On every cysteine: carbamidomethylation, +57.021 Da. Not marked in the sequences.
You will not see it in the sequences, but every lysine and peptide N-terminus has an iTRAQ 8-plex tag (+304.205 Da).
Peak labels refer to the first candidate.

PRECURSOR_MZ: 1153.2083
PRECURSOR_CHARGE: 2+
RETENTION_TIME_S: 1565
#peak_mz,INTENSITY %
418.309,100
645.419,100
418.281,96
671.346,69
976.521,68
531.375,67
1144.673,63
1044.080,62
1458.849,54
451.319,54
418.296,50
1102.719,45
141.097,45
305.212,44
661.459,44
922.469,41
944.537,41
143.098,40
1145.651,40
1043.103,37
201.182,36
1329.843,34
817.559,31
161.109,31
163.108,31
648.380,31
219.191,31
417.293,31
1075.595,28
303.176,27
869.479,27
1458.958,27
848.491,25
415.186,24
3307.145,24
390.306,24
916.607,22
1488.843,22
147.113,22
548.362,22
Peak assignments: 305.212 (intact tag); 390.306 (a1); 418.296 (b1); 451.319 (y1); 531.375 (b2); 645.419 (b3); 661.459 (y3); 817.559 (y4); 916.607 (y5); 944.537 (y14²⁺); 976.521 (b6); 1075.595 (b7); 1102.719 (y7); 1144.673 (precursor-NH3²⁺); 1329.843 (y9); 1488.843 (b11)
Peptide: IINSDEVQSVVRPIK
Confidence: confident, 99%
Alternatives: nothing close
Modified residues: only the fixed ones | Theoretical neutral mass: 2304.3627 Da | Precursor error: +17.1 ppm | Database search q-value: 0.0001 | Precursor neutral mass: 2304.402 Da | Residues whose order the peaks leave open: S4-E6, S9-V10, P13-I14

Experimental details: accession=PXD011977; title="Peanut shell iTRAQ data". Organism(s): Arachis hypogaea. Experimental condition: run type: fraction series; material: shell; extract: high-pH reversed-phase peptide fraction; itraq channels: mixed treatment conditions. Proteolysis was carried out with trypsin. The experiment used TripleTOF 5600 as its mass spectrometer.